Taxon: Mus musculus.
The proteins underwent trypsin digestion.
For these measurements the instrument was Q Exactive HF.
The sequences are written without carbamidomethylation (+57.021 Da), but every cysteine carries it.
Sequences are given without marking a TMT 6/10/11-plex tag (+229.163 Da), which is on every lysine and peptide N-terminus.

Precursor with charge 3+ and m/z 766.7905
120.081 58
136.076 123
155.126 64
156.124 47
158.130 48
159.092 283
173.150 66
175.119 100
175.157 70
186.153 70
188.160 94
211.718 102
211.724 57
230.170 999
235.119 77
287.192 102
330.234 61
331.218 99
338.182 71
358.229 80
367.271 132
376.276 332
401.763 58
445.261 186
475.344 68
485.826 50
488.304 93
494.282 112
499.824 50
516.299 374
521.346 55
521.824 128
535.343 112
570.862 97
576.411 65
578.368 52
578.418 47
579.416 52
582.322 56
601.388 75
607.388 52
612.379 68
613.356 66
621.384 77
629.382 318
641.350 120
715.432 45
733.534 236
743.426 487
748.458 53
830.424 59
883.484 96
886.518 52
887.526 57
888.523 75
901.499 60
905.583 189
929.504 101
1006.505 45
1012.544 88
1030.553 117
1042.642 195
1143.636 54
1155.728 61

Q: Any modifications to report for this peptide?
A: No modification to report.

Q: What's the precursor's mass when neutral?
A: The expression (m/z − 1.00728) × 3 evaluates to 2297.350 Da.

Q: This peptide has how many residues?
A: 15 residues in total.

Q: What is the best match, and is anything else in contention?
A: GASAINWTLIHGDKK
Confidence in the match: almost certain

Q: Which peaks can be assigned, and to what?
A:
376.276,y1
733.534,y2
367.271,y2²⁺
905.583,y4
1042.642,y5
521.824,y5²⁺
1155.728,y6
578.368,y6²⁺
287.192,b1
358.229,b2
445.261,b3
516.299,b4
629.382,b5
743.426,b6
929.504,b7
1030.553,b8
1143.636,b9
1012.544,b8-H2O
330.234,a2
488.304,a4
601.388,a5
715.432,a6
159.092,imm. W
230.170,whole tag